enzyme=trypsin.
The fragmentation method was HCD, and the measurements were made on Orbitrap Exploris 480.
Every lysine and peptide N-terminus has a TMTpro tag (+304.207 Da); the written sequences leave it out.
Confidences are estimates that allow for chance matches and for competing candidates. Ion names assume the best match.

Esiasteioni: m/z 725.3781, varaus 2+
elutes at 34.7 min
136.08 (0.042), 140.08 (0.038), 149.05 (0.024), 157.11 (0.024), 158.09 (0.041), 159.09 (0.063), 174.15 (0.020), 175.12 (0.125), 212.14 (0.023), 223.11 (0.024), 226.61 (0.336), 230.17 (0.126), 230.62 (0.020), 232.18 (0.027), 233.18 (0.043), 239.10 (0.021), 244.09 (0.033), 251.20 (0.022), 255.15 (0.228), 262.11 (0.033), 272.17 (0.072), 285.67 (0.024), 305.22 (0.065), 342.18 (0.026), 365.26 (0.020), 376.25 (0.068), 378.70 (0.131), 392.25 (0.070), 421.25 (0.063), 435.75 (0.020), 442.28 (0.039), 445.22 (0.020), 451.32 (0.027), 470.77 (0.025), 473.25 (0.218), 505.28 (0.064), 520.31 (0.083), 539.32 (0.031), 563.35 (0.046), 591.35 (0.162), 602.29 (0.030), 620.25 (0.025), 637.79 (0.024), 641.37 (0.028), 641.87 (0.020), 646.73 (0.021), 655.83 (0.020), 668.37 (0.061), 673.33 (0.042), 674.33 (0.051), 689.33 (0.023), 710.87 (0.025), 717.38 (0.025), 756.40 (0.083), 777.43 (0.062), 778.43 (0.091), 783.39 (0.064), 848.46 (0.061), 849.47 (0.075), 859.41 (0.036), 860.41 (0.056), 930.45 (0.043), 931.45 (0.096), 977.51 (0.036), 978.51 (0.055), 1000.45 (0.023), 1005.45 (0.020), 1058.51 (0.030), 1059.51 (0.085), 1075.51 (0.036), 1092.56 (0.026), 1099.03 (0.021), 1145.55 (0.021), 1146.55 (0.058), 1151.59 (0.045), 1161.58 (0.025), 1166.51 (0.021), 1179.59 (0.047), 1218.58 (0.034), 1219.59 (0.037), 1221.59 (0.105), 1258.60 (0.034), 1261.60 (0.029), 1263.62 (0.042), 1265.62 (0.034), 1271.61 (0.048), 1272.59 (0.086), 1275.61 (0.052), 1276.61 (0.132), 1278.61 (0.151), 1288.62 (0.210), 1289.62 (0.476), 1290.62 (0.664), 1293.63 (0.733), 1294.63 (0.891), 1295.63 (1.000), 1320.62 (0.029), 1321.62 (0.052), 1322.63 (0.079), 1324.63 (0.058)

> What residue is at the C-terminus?
The residue is arginine (R).

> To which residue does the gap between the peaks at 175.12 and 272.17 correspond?
The distance between the peaks is 97.05, which fits the residue mass of proline (P), 97.05.

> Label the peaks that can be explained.
157.11 -> y1-H2O+, 158.09 -> y1-NH3+, 159.09 -> Imm-W, 175.12 -> y1+, 255.15 -> y2-NH3+, 272.17 -> y2+, 305.22 -> intact tag, 342.18 -> y3-NH3+, 392.25 -> b1+, 473.25 -> y5+, 520.31 -> b2+, 563.35 -> a3+, 591.35 -> b3+, 602.29 -> y6+, 673.33 -> y7+, 777.43 -> b4+, 848.46 -> b5+, 859.41 -> y8+, 930.45 -> y9+, 977.51 -> b6+, 1058.51 -> y10+, 1258.60 -> b10-NH3+

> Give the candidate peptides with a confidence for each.
SQAWAEGGSPR
Confidence in the match: near certain, 99%

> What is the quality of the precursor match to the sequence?
Expected m/z 725.3739; deviation +5.8 ppm.

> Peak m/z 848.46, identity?
At m/z 848.46: b5+, corresponding to the first 5 residues (SQAWA), charge 1+.

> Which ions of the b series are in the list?
b1, b2, b3, b4, b5 and b6.

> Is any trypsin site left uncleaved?
Missed cleavages: none.